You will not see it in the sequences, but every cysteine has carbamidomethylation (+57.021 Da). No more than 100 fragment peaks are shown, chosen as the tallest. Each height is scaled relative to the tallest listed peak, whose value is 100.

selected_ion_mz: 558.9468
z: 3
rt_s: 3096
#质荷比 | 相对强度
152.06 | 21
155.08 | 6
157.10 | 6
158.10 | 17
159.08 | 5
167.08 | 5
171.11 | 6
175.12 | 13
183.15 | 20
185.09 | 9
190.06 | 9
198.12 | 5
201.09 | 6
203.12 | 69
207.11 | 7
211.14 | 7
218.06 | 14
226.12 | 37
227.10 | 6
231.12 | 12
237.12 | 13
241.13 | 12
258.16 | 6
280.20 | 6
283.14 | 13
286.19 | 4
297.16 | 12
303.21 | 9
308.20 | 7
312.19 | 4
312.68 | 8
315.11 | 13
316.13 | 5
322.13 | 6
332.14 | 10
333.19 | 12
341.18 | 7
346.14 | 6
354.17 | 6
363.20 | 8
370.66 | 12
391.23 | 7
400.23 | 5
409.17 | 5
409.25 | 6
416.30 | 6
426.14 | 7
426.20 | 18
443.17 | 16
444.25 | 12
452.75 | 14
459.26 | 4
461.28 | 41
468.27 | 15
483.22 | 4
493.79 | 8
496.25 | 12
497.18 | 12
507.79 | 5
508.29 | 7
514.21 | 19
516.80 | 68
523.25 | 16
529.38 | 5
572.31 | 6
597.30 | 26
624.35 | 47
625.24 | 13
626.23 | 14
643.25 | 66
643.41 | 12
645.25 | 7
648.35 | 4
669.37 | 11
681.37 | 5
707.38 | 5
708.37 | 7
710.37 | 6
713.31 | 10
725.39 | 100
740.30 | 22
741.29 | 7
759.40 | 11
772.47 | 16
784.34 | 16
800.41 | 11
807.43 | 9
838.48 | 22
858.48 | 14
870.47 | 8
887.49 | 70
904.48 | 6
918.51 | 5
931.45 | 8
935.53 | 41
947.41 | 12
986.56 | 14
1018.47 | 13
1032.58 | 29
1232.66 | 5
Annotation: 303.21 y2+, 461.28 y4+, 624.35 y5+, 312.68 y5++, 725.39 y6+, 363.20 y6++, 838.48 y7+, 935.53 y8+, 468.27 y8++, 1032.58 y9+, 516.80 y9++, 1232.66 y11+, 218.06 b2+, 315.11 b3+, 443.17 b4+, 514.21 b5+, 643.25 b6+, 740.30 b7+, 286.19 y2-NH3+, 444.25 y4-NH3+, 707.38 y6-H2O+, 708.37 y6-NH3+, 918.51 y8-NH3+, 459.26 y8-H2O++, 507.79 y9-H2O++, 572.31 y10-H2O++, 426.14 b4-NH3+, 497.18 b5-NH3+, 625.24 b6-H2O+, 626.23 b6-NH3+, 190.06 a2+, 155.08 internal-GP, 159.08 internal-GT, 183.15 internal-PI-CO, 198.12 internal-PQ-CO, 201.09 internal-AE, 211.14 internal-PI, 226.12 internal-PQ, 227.10 internal-EP, 258.16 internal-TR, 283.14 internal-GPQ, 297.16 internal-PQA, 308.20 internal-PPI, 312.19 internal-PIT, 354.17 internal-GPQA, 409.25 internal-PPIT, 426.20 internal-PQAE, 523.25 internal-PQAEP
Top hit: CGPQAEPPITYGTRK
Estimated confidence: firm, 99%
Mods: only the fixed ones
Molecular formula: C72H115N21O23S
Monoisotopic mass: 1673.8195 Da
Mass error: -0.6 ppm
Intensity explained: 57%
Backbone bonds with an ion: 11 of 14
Protein match: Sporulation related protein (SPO2925, Q5LPC3)
Position in protein: 213-227
Order not fixed by the main ion series: C1-G2, G12-T13, R14-K15

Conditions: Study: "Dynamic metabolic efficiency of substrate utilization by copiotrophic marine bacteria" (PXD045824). The study covers Alteromonas macleodii and Ruegeria pomeroyi DSS-3. Experimental condition: strain: DSS-3; material: cells; medium: glucose + acetate. The digest was prepared with trypsin. Analysis was carried out on Orbitrap Fusion.